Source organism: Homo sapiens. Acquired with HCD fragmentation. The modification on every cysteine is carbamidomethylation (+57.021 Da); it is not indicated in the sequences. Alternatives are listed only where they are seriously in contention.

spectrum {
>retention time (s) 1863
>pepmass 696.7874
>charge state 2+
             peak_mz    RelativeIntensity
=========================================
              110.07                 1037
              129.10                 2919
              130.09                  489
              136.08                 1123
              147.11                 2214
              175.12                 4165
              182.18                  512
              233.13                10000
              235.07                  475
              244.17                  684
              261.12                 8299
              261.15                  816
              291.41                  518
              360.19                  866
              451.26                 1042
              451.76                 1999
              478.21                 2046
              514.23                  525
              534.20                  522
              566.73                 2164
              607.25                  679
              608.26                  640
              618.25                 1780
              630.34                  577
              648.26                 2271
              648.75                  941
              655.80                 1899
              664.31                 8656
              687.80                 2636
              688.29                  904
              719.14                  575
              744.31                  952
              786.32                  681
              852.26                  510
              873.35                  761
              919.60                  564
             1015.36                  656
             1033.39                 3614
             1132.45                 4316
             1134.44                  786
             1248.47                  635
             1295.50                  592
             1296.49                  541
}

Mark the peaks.
  147.11 y1 +K
  261.15 y2 +N
  478.21 y4 +GC
  607.25 y5 +E
  744.31 y6 +H
  873.35 y7 +E
  1033.39 y8 +C
  1132.45 y9 +V
  566.73 y9^2+
  1295.50 y10 +Y
  648.26 y10^2+
  261.12 b2 +PY
  360.19 b3 +V
  786.32 b6 +CEH
  129.10 y1-H2O
  130.09 y1-NH3
  1015.36 y8-H2O
  233.13 a2
  110.07 imm. H
  136.08 imm. Y

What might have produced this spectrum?
PYVCEHEGCNK - almost certain, 99%

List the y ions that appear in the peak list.
y1, y2, y4, y5, y6, y7, y8, y9 and y10.